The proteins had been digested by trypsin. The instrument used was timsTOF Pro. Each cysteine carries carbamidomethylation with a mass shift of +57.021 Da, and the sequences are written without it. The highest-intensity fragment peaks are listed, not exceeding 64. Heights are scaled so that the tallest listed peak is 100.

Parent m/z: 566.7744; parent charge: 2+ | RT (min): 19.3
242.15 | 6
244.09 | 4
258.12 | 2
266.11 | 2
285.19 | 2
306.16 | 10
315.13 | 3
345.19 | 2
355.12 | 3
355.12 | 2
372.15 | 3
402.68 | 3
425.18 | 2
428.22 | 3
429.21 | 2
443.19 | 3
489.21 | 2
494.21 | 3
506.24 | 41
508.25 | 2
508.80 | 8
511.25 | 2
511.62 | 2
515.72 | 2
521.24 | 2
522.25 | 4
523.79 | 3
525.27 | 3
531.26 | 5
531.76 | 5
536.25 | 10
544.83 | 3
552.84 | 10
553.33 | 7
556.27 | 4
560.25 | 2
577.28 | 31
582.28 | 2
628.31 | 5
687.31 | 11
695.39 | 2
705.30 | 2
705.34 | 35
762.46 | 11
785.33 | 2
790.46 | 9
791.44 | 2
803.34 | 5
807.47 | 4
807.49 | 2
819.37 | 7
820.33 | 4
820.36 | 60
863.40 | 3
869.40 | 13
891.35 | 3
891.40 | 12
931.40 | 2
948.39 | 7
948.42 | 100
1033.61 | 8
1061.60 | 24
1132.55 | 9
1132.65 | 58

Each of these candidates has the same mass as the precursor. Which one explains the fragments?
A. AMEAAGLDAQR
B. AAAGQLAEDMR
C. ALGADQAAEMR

Answer: C

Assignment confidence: 99%
Assigned peaks: 948.42 = y9, 820.36 = y7, 506.24 = y4, 705.34 = y6, 577.28 = y5, 891.40 = y8, 306.16 = y2, 1132.55 = parent, 242.15 = b3, 803.34 = y7-NH3, 531.76 = y10++ 13C, 531.26 = y10++, 522.25 = y10-H2O++, 244.09 = internal DQ, 556.27 = b6, 315.13 = internal ADQ, 428.22 = b5, 372.15 = internal GADQ, 931.40 = y9-NH3, 560.25 = y5-NH3, 489.21 = y4-NH3